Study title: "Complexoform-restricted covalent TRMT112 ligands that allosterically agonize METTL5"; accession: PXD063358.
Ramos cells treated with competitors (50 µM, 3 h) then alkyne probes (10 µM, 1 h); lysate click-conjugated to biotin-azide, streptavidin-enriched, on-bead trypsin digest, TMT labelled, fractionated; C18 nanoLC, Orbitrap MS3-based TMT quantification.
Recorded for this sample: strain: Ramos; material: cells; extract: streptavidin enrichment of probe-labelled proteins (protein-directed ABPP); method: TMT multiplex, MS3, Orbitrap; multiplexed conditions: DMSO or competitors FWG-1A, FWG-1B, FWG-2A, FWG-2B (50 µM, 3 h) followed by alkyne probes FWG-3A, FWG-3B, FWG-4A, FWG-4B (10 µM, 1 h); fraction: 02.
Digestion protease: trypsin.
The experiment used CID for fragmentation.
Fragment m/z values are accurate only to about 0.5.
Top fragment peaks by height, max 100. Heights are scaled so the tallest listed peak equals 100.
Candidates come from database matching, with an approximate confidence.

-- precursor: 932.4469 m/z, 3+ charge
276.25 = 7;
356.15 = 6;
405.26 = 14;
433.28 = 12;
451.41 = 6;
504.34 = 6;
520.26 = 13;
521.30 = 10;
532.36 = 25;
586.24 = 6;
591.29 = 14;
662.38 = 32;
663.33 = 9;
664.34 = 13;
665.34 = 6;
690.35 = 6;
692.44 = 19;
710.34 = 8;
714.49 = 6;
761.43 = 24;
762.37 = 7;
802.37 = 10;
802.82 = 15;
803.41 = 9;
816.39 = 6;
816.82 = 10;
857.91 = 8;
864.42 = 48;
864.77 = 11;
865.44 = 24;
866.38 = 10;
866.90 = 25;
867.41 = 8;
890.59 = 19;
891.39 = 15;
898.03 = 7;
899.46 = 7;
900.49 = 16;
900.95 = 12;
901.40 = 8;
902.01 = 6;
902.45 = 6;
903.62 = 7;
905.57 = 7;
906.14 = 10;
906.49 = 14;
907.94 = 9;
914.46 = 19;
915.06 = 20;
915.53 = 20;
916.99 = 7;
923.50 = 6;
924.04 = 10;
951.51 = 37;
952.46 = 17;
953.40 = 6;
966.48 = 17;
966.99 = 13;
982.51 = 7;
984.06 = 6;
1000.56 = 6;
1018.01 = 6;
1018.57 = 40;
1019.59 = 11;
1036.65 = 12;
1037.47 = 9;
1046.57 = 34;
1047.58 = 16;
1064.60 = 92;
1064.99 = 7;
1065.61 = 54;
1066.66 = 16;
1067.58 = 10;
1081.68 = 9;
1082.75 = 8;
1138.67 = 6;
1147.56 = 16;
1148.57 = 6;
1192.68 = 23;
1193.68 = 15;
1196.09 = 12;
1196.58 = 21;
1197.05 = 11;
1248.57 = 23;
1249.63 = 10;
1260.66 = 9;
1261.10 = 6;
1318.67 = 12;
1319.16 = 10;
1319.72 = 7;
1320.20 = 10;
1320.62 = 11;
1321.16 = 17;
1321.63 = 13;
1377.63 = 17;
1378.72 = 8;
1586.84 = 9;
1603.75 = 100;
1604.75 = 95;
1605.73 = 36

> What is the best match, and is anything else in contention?
QVC(cam)GDSIK(tmtpro)PEETEQEVAADETR
Confidence in the match: very strong

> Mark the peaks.
y2+ 276.25
y3+ 405.26
y4+ 520.26
y5+ 591.29
y6+ 662.38
y6+ 13C 663.33
y7+ 761.43
y7+ 13C 762.37
y14++ 802.37
y8+ 890.59
y9-H2O+ 1000.56
b15++ 1018.01
y9+ 1018.57
y9+ 13C 1019.59
b18++ 1138.67
y10+ 1147.56
y10+ 13C 1148.57
b8+ 1192.68
b8+ 13C 1193.68
y11+ 1248.57
y11+ 13C 1249.63
b20++ 1260.66
y12+ 1377.63
y12+ 13C 1378.72
y14+ 1603.75
y14+ 13C 1604.75

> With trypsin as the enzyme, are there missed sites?
None.